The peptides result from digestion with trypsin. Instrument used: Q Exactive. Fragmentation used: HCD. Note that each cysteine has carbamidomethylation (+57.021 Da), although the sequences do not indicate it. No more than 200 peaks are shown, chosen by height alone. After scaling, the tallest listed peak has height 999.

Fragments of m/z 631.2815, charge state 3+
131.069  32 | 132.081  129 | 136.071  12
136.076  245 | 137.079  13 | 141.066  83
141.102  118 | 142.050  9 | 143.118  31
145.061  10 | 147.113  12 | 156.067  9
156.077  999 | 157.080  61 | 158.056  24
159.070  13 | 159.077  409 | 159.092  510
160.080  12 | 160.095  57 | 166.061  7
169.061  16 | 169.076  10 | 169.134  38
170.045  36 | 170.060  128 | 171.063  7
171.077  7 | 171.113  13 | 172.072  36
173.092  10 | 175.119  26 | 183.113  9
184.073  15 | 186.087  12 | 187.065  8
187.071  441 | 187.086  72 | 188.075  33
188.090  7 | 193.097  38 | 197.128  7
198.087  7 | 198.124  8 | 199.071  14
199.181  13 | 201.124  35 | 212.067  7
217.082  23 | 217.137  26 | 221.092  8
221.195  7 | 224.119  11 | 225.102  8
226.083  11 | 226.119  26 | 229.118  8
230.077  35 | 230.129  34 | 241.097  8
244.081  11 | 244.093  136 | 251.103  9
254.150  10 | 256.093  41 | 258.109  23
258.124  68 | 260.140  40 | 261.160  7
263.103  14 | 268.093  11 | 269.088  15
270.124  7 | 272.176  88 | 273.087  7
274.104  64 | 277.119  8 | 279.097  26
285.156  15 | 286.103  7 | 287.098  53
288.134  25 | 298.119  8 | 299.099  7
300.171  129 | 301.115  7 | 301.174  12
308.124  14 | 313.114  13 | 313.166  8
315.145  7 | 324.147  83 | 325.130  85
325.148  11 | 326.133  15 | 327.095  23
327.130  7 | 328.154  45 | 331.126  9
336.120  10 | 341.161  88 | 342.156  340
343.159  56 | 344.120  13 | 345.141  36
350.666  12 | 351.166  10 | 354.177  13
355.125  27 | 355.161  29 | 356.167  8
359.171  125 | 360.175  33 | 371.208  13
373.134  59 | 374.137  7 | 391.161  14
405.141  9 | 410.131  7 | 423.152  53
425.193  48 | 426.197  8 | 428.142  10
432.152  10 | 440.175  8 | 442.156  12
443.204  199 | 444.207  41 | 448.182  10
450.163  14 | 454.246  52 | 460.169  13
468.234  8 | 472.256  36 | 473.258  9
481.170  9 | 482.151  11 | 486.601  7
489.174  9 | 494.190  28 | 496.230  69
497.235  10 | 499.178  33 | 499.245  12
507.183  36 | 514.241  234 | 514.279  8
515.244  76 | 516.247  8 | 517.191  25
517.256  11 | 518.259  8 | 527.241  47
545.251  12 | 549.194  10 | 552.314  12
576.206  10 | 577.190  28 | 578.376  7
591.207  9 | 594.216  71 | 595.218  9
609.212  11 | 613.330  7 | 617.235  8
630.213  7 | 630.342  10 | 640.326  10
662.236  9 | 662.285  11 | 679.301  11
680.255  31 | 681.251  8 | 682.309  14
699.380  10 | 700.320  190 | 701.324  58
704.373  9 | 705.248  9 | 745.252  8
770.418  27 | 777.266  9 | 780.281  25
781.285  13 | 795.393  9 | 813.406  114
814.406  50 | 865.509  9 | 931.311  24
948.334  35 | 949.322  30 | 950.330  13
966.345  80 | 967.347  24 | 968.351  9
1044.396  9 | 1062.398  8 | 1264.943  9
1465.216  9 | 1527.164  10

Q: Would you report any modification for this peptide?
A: No, there is none to report.

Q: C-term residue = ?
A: H, that is, histidine.

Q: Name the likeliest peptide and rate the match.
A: DAGESGYDNGIIWATWH (confidence 0.99)

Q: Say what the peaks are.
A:
| m/z | ion |
|---|---|
| 136.08 | immonium Y |
| 137.08 | immonium Y 13C |
| 143.12 | int GI-CO |
| 145.06 | int SG |
| 156.08 | y1 |
| 157.08 | y1 13C |
| 159.08 | a2 |
| 159.09 | immonium W |
| 160.08 | a2 13C |
| 160.10 | immonium W 13C |
| 169.06 | b2-H2O |
| 171.11 | int GI |
| 172.07 | int NG |
| 173.09 | int AT |
| 187.07 | b2 |
| 188.08 | b2 13C |
| 193.10 | int GY-CO |
| 199.07 | int ES-H2O |
| 217.08 | int ES |
| 221.09 | int GY |
| 226.08 | b3-H2O |
| 230.08 | int DN |
| 230.13 | int WA-CO |
| 244.09 | b3 |
| 251.10 | int YD-CO |
| 256.09 | int GES-H2O |
| 258.11 | int AGE |
| 258.12 | int WA |
| 260.14 | int TW-CO |
| 270.12 | int TW-H2O |
| 272.18 | int IW-CO |
| 274.10 | int GES |
| 279.10 | int YD |
| 285.16 | int NGI |
| 287.10 | int DNG |
| 288.13 | int TW |
| 300.17 | int IW |
| 301.17 | int IW 13C |
| 308.12 | int SGY |
| 324.15 | y2-H2O |
| 325.15 | y2-H2O 13C |
| 331.13 | int GESG |
| 336.12 | int GYD |
| 341.16 | int WAT-H2O |
| 342.16 | y2 |
| 343.16 | y2 13C |
| 345.14 | a4 |
| 350.67 | y5++ |
| 351.17 | y5++ 13C |
| 355.13 | b4-H2O |
| 359.17 | int WAT |
| 360.18 | int WAT 13C |
| 371.21 | int IWA |
| 373.13 | b4 |
| 374.14 | b4 13C |
| 423.15 | int SGYD |
| 425.19 | y3-H2O |
| 426.20 | y3-H2O 13C |
| 442.16 | b5-H2O |
| 443.20 | y3 |
| 444.21 | y3 13C |
| 450.16 | int GYDN |
| 460.17 | b5 |
| 472.26 | int IWAT |
| 473.26 | int IWAT 13C |
| 496.23 | y4-H2O |
| 497.24 | y4-H2O 13C |
| 499.18 | b6-H2O |
| 514.24 | y4 |
| 515.24 | y4 13C |
| 516.25 | y4 13C2 |
| 517.19 | b6 |
| 545.25 | int WATW |
| 662.24 | b7-H2O |
| 680.26 | b7 |
| 682.31 | y5-H2O |
| 700.32 | y5 |
| 701.32 | y5 13C |
| 777.27 | b8-H2O |
| 795.39 | y6-H2O |
| 813.41 | y6 |
| 814.41 | y6 13C |
| 948.33 | b10-H2O |
| 949.32 | b10-NH3 |
| 950.33 | b10-NH3 13C |
| 966.35 | b10 |
| 967.35 | b10 13C |
| 968.35 | b10 13C2 |
| 1062.40 | b11-NH3 |

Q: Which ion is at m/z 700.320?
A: The ion y5 accounts for m/z 700.320: the last 5 residues (WATWH), charge 1+.

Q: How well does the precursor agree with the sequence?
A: The mass error is +2.8 ppm, as the calculated m/z is 631.2797.

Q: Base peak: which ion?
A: m/z 156.077 is y1: the last residue (H), charge 1+.

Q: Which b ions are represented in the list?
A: b2, b3, b4, b5, b6, b7 and b10.